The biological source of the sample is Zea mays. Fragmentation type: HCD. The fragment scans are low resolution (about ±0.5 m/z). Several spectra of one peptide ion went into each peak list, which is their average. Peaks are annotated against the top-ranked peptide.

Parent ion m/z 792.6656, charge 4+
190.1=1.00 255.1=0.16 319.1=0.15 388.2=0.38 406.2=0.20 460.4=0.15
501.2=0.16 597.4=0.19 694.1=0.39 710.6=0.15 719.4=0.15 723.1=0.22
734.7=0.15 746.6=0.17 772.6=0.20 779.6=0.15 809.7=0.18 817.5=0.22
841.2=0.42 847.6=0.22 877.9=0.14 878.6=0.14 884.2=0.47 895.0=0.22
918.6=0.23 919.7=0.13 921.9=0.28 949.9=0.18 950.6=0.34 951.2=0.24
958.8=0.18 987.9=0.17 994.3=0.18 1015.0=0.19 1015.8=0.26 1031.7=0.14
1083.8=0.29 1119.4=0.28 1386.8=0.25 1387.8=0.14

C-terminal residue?
K = lysine.

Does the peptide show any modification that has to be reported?
Yes. To report: acetylation on the N-terminus and oxidation on M1.

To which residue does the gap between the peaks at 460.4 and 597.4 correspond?
gap=137.0; residue=histidine (H); residue mass=137.1

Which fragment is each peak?
460.4 -> y4, 597.4 -> y5, 847.6 -> y7, 918.6 -> y8, 1031.7 -> y9, 1386.8 -> y12, 694.1 -> y12 2+, 809.7 -> y15 2+, 958.8 -> y18 2+, 1015.0 -> y19 2+, 1083.8 -> y20 2+, 723.1 -> y20 3+, 1119.4 -> y21 2+, 746.6 -> y21 3+, 779.6 -> y22 3+, 817.5 -> y23 3+, 841.2 -> y24 3+, 884.2 -> y25 3+, 921.9 -> y26 3+, 950.6 -> y27 3+, 190.1 -> b1, 319.1 -> b2, 406.2 -> b3, 719.4 -> b6, 388.2 -> b3-H2O, 501.2 -> b4-H2O, 710.6 -> y6 or b13-H2O 2+, 919.7 -> y8 isotope, 1387.8 -> y12 isotope

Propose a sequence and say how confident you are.
1. [Acetyl]-M[Oxidation]ESLEALVAHIQGLSGSPEELAHLHSLLK [near certain, 99%]

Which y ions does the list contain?
y4, y5, y7, y8, y9, y12, y15, y18, y19, y20, y21, y22, y23, y24, y25, y26 and y27.

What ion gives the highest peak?
The peak at m/z 190.1 is assigned to b1, which represents the first residue (M), charge 1+.

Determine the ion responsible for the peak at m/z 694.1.
The signal at m/z 694.1 is annotated y12 2+: the last 12 residues (PEELAHLHSLLK), charge 2+.

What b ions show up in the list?
b1, b2, b3 and b6.